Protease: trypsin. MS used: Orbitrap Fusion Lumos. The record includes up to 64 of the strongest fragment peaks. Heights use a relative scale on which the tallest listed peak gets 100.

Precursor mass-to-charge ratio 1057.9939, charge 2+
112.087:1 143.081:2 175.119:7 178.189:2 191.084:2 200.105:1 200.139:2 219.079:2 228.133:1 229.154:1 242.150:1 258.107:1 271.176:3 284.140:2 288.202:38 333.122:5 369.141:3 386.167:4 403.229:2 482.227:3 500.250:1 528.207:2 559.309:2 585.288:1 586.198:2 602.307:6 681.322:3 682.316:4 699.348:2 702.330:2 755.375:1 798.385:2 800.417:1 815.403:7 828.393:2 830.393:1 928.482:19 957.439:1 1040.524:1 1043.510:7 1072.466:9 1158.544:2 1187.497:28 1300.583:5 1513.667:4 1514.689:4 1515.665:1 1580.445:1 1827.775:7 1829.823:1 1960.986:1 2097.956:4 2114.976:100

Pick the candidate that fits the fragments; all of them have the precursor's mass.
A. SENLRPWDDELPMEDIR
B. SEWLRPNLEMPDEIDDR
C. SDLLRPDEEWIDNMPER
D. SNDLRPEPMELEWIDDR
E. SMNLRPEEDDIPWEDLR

Best fit: E

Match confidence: 99%
Peak labels: {"112.09": "imm(R-NH3)", "175.12": "y1", "191.08": "a2", "200.14": "int(NL-CO)", "219.08": "b2", "228.13": "int(NL)", "271.18": "y2-NH3", "284.14": "int(PW)", "288.20": "y2", "333.12": "b3", "403.23": "y3", "528.21": "int(PWED)", "585.29": "b5-NH3", "586.20": "int(PEEDD)", "602.31": "b5", "699.35": "b6", "798.39": "y6-NH3", "815.40": "y6", "828.39": "b7", "928.48": "y7", "957.44": "b8", "1043.51": "y8", "1072.47": "b9", "1158.54": "y9", "1187.50": "b10", "1300.58": "b11", "1513.67": "y12", "1827.78": "b15", "2114.98": "prec"}